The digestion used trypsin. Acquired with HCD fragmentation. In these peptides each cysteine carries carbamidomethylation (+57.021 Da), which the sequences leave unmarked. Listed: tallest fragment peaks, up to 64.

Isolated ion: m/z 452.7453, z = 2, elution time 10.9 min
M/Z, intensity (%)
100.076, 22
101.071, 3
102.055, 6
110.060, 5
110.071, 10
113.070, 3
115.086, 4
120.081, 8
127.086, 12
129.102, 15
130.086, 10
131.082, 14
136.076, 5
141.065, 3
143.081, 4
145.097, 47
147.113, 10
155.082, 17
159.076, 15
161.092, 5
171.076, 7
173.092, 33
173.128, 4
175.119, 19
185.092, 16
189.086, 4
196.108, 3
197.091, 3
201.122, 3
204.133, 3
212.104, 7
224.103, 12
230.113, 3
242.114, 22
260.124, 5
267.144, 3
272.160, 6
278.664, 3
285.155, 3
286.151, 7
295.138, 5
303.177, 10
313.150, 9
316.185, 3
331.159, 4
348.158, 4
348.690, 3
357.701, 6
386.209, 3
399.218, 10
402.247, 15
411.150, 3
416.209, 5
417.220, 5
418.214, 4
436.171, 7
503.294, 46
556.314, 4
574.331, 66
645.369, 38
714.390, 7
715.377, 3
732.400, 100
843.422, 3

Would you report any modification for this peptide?
No, there is none to report.

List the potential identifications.
ATSAATVQR [0.99]

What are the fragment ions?
imm(Q) 101.071 | int. AA-CO 115.086 | int. SA-CO 131.082 | int. SA-H2O 141.065 | int. AA 143.081 | a2 145.097 | b2-H2O 155.082 | int. SA 159.076 | int. TS-CO 161.092 | int. TS-H2O 171.076 | b2 173.092 | int. TV-CO 173.128 | y1 175.119 | int. TS 189.086 | int. TV 201.122 | int. SAA-H2O 212.104 | int. SAA 230.113 | b3-H2O 242.114 | b3 260.124 | int. ATV 272.160 | y5-H2O²⁺ 278.664 | y2-NH3 286.151 | y2 303.177 | b4-H2O 313.150 | b4 331.159 | y7-H2O²⁺ 357.701 | y3 402.247 | y4 503.294 | y5-H2O 556.314 | y5 574.331 | y6 645.369 | y7-H2O 714.390 | y7-NH3 715.377 | y7 732.400

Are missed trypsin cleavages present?
No missed cleavages.